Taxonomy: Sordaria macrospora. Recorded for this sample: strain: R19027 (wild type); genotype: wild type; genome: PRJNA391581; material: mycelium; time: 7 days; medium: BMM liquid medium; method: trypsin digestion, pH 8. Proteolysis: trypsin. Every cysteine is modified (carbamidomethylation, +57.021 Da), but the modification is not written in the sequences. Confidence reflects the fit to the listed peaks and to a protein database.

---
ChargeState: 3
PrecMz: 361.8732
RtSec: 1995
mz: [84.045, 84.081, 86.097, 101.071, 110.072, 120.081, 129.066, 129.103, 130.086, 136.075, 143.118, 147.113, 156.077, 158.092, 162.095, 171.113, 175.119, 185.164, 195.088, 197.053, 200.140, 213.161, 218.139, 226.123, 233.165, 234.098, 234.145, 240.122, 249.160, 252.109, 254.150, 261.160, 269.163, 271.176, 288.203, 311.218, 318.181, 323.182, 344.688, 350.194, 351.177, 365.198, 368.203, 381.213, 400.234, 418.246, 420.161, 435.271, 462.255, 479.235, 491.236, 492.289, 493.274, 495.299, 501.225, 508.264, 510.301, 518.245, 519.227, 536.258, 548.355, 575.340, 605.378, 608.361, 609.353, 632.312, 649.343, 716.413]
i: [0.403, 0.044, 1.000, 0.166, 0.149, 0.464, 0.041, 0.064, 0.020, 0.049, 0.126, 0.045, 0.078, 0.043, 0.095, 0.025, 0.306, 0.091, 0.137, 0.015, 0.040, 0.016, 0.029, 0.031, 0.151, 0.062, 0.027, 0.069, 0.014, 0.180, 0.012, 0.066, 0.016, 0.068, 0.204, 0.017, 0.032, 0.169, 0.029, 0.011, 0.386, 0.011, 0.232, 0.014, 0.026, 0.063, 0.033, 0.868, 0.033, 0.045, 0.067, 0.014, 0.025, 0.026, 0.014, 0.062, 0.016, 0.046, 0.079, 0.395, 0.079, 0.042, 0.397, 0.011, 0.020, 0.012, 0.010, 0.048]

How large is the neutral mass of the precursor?
1082.598 Da, calculated as (m/z − 1.00728) × 3.

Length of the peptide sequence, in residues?
It contains 10 residues.

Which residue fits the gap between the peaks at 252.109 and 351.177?
A gap of 99.068 fits valine (V), residue mass 99.068.

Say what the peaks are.
175.119 y1
288.203 y2
435.271 y3
218.139 y3++
548.355 y4
605.378 y5
195.088 b2
252.109 b3
351.177 b4
479.235 b5
240.122 b5++
536.258 b6
649.343 b7
158.092 y1-NH3
271.176 y2-NH3
418.246 y3-NH3
716.413 y6-NH3
234.098 b3-H2O
518.245 b6-H2O
519.227 b6-NH3
632.312 b7-NH3
323.182 a4
508.264 a6
143.118 internal GI-CO
171.113 internal GI
233.165 internal IF-CO
261.160 internal IF
318.181 internal GIF
84.045 imm Q-NH3
86.097 imm L/I
101.071 imm Q
110.072 imm H
120.081 imm F

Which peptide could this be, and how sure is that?
1) HGGVQGIFLR | confident, 99%